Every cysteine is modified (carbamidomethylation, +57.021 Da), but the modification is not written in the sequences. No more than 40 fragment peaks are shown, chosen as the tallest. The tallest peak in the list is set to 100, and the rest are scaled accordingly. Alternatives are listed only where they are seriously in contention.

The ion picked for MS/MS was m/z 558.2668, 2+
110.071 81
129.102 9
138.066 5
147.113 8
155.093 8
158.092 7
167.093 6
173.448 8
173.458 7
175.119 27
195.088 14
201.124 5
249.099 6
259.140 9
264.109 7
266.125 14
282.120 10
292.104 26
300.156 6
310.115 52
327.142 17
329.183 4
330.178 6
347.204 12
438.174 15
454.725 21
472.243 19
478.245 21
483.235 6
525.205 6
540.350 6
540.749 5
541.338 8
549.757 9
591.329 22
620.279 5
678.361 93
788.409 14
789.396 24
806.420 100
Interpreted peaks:
- y1 +R, 175.119
- y3 +AT, 347.204
- y4 +M, 478.245
- y5 +L, 591.329
- y6 +S, 678.361
- y7 +Q, 806.420
- y8 2+ +H, 472.243
- b3 +DGH, 310.115
- b4 +Q, 438.174
- b5 +S, 525.205
- y1-NH3, 158.092
- y2-NH3, 259.140
- y3-NH3, 330.178
- y7-H2O, 788.409
- y7-NH3, 789.396
- b3-H2O, 292.104
- b6-H2O, 620.279
- a3, 282.120
- precursor-NH3 2+, 549.757
- internal-GH-CO, 167.093
- internal-GH, 195.088
- internal-SL, 201.124
- internal-HQ, 266.125
- internal-QSL, 329.183
- Imm-H, 110.071
Peptide: DGHQSLMATR (confidence 99%)
Monoisotopic mass: 1114.5189 Da
Precursor mass error: +0.1 ppm
Intensity explained: 83%
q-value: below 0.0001
Protein match: HMGL-like protein (oadA, D5RB19)
Taxon: Fusobacterium nucleatum
Observed mass: 1114.519 Da
Order not fixed by the main ion series: D1-G2, A8-T9

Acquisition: In terms of species, the sample is from Fusobacterium nucleatum subsp. nucleatum ATCC 23726. The sample: strain: ATCC 23726; material: cells; genome: NZ_CP028109.1. Digestion protease: trypsin. Instrument used: Orbitrap Fusion. Fragmentation used: HCD.